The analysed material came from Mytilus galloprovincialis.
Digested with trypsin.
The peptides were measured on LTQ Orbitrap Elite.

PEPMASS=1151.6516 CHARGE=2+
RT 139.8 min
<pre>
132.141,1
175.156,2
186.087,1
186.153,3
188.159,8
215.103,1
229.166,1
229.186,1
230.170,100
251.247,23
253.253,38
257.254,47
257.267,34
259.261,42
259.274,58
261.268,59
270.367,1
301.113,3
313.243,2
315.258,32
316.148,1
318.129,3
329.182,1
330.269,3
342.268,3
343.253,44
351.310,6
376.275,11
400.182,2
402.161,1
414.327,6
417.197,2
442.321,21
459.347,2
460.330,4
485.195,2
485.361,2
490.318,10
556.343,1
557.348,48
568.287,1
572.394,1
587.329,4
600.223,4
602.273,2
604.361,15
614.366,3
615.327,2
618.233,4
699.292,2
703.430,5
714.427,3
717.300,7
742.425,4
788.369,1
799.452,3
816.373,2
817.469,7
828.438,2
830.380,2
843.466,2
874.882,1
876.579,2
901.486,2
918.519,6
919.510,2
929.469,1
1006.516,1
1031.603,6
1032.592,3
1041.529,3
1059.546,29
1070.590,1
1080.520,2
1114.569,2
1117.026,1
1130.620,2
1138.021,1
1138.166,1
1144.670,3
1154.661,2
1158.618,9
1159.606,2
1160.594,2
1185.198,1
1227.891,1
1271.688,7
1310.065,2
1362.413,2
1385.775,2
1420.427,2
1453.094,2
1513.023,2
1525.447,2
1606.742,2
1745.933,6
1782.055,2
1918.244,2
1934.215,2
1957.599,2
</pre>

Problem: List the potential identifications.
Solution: [TMT6plex]-IVN[Deamidated]GQTTDVILTNVNNK[TMT6plex]
Probability correct: 99%
Competing matches: none in contention

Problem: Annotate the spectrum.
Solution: 230.170 = tag ion | 301.113 = int. N[Deamidated]GQ | 315.258 = a1 | 316.148 = int. TDV | 318.129 = int. TTD | 329.182 = int. LTN | 343.253 = b1 | 376.275 = y1 | 400.182 = int. VN[Deamidated]GQ | 402.161 = int. N[Deamidated]GQT | 414.327 = a2 | 417.197 = int. TTDV | 442.321 = b2 | 490.318 = y2 | 557.348 = b3 | 587.329 = y3-NH3 | 604.361 = y3 | 614.366 = b4 | 703.430 = y4 | 742.425 = b5 | 817.469 = y5 | 843.466 = b6 | 901.486 = y6-NH3 | 918.519 = y6 | 1031.603 = y7 | 1041.529 = b8-H2O | 1059.546 = b8 | 1130.620 = a9 | 1144.670 = y8 | 1158.618 = b9 | 1271.688 = b10 | 1745.933 = y14

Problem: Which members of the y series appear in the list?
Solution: y1, y2, y3, y4, y5, y6, y7, y8 and y14.

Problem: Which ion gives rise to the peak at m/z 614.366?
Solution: The annotation at m/z 614.366 is b4, which stands for the first 4 residues (IVNG), charge 1+.

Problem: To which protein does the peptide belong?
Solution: Hemicentin (MGAL_10B047027, A0A8B6FU41), residues 1782 to 1798.